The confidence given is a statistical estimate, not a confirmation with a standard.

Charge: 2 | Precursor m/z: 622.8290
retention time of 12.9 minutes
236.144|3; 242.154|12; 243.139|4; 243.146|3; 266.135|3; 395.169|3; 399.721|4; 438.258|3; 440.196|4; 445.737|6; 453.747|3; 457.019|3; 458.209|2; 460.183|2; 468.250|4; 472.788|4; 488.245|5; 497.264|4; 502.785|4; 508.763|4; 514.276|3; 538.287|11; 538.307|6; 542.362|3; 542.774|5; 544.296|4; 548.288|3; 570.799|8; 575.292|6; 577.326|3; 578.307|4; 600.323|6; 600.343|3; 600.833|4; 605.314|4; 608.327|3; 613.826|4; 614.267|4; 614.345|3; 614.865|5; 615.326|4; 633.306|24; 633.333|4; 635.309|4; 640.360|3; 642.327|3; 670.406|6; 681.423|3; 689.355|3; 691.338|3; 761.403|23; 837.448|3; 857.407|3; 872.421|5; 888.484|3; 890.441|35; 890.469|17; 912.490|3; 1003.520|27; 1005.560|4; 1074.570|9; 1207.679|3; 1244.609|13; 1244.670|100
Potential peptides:
1. (+57.02)-LAIEKGESQGR, 0.80
Measured neutral mass: 1243.643 Da
Interpreted peaks:
236.144|3 (none); 242.154|12 (b2); 243.139|4 (none); 243.146|3 (none); 266.135|3 (none); 395.169|3 (none); 399.721|4 (b7 2+); 438.258|3 (none); 440.196|4 (none); 445.737|6 (none); 453.747|3 (none); 457.019|3 (none); 458.209|2 (none); 460.183|2 (none); 468.250|4 (none); 472.788|4 (none); 488.245|5 (none); 497.264|4 (none); 502.785|4 (none); 508.763|4 (none); 514.276|3 (none); 538.287|11 (none); 538.307|6 (none); 542.362|3 (none); 542.774|5 (none); 544.296|4 (none); 548.288|3 (none); 570.799|8 (none); 575.292|6 (none); 577.326|3 (none); 578.307|4 (none); 600.323|6 (none); 600.343|3 (none); 600.833|4 (none); 605.314|4 (none); 608.327|3 (none); 613.826|4 (precursor-H2O 2+); 614.267|4 (none); 614.345|3 (none); 614.865|5 (none); 615.326|4 (none); 633.306|24 (y6); 633.333|4 (none); 635.309|4 (none); 640.360|3 (none); 642.327|3 (none); 670.406|6 (none); 681.423|3 (none); 689.355|3 (none); 691.338|3 (none); 761.403|23 (y7); 837.448|3 (none); 857.407|3 (none); 872.421|5 (y8-H2O); 888.484|3 (none); 890.441|35 (y8); 890.469|17 (none); 912.490|3 (none); 1003.520|27 (y9); 1005.560|4 (none); 1074.570|9 (y10); 1207.679|3 (none); 1244.609|13 (none); 1244.670|100 (precursor)

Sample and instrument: Organism(s): Arabidopsis thaliana. Digestion: trypsin. MS/MS on timsTOF Pro, fragmentation by CID.